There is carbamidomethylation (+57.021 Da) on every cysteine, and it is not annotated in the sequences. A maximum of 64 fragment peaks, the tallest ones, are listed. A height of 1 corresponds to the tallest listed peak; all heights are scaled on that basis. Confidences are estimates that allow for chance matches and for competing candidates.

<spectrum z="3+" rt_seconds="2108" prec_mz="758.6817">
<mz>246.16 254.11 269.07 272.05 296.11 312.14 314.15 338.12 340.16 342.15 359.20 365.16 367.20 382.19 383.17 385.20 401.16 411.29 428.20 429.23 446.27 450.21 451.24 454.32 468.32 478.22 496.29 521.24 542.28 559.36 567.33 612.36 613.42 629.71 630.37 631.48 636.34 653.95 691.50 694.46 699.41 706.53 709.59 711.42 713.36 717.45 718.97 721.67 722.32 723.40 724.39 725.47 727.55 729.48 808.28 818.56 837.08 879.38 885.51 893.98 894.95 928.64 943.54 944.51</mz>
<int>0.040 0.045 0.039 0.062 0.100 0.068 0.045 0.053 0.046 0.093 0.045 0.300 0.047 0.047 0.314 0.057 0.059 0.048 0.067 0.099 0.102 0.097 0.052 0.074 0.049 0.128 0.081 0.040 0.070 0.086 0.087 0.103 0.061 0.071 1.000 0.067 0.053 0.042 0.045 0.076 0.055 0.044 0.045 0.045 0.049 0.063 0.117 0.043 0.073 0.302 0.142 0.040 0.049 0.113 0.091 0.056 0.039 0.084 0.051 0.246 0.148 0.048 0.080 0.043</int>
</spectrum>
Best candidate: FGLAVGGHNGNGGDAAAGDDSMRK [highly likely]
Modifications: none | Formula: C92H144N32O34S | Monoisotopic mass: 2273.0243 Da | Error: -0.5 ppm | Explained intensity: 10% | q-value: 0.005
Assigned peaks: y19^2 = 893.98, y7 = 808.28, y8 = 879.38, y20^2 = 943.54, y5 = 636.34, y4 = 521.24, y17^2 = 837.08

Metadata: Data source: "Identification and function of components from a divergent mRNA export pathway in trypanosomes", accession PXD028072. The specimen is from Trypanosoma cruzi Dm28c. Experimental condition: strain: Dm28c; treatment: pull-down bait TcSub2. Digestion protease: trypsin. The instrument used was LTQ Orbitrap XL ETD. Fragment masses are of low resolution, good to about 0.5 m/z.